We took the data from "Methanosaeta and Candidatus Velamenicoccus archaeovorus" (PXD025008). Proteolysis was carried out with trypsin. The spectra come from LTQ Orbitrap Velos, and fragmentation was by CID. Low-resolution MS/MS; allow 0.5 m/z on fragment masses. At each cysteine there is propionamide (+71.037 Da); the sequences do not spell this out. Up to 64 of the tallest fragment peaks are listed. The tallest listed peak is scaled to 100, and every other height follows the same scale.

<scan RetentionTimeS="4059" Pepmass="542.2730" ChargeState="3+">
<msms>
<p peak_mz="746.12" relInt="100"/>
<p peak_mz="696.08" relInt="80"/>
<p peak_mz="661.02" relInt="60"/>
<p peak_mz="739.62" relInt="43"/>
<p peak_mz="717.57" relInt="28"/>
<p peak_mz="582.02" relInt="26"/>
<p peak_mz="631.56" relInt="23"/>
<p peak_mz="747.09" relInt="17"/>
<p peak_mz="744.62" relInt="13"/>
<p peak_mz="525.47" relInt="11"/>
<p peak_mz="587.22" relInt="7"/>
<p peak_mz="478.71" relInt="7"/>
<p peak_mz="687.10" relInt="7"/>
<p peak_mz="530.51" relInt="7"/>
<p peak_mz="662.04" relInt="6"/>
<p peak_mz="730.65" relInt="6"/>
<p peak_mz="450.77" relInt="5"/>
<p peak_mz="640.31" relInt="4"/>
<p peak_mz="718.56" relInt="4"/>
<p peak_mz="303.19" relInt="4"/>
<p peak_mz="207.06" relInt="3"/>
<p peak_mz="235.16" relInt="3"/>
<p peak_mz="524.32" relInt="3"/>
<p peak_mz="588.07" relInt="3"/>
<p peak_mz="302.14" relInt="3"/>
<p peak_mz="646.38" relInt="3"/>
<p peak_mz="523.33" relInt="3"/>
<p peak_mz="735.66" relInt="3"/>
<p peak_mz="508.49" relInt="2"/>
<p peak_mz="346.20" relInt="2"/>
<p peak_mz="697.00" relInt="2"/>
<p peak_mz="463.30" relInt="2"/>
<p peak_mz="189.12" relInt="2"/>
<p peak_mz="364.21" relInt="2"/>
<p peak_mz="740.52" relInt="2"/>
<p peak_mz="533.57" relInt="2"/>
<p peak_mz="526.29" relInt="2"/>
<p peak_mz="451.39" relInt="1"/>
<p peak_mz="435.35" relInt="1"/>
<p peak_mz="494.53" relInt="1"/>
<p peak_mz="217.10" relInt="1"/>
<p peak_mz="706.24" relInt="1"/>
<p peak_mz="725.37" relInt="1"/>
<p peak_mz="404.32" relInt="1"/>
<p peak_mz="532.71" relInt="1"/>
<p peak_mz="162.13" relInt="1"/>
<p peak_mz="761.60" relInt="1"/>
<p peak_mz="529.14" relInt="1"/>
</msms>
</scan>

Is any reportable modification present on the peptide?
No, there is none to report.

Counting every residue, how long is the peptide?
13 amino acid residues.

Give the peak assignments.
640.31 [y5]; 450.77 [y7^2 +FL]; 508.49 [y8^2 +D]; 582.02 [y9^2 +F]; 631.56 [y10^2 +V]; 696.08 [y11^2 +E]; 739.62 [y12^2 +S]; 235.16 [b2 +FS]; 463.30 [b4 +EV]; 523.33 [y4-H2O]; 524.32 [y4-NH3]; 346.20 [b3-H2O]; 207.06 [a2]

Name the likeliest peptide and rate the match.
FSEVFDFLVHQEK [almost certain]

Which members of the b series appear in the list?
b2 and b4.